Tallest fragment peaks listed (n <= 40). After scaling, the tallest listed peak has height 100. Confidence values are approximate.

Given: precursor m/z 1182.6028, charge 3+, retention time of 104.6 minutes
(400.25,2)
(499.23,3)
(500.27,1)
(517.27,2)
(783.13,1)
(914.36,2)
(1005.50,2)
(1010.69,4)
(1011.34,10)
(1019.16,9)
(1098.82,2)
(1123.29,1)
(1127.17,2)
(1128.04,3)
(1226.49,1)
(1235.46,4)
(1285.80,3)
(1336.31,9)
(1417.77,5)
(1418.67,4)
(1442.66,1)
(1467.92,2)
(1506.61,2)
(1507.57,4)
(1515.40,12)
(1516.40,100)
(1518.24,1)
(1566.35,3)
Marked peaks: {"y29^2": 1515.40, "y29^3": 1010.69, "b5-18": 499.23, "y22^2": 1127.17, "y15": 1467.92, "b5": 517.27, "b5-18 13C": 500.27}
Sequence: DSNTVPVYTTNTGC(cam)PIFNPMAAARVGKGGPVLLQ
P(correct): 60%
Runners-up: none of these [40%]
Measured neutral mass: 3544.787 Da

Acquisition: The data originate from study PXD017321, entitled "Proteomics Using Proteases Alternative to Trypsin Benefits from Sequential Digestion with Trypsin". The sample originates from Schizosaccharomyces pombe OY26. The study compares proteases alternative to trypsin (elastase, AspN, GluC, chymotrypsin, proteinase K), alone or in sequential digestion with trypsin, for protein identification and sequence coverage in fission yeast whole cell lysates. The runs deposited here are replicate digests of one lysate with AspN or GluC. The peptides come from proteins digested with Asp-N. Measured on LTQ Orbitrap Elite (CID). The fragment scans are low resolution (about ±0.5 m/z).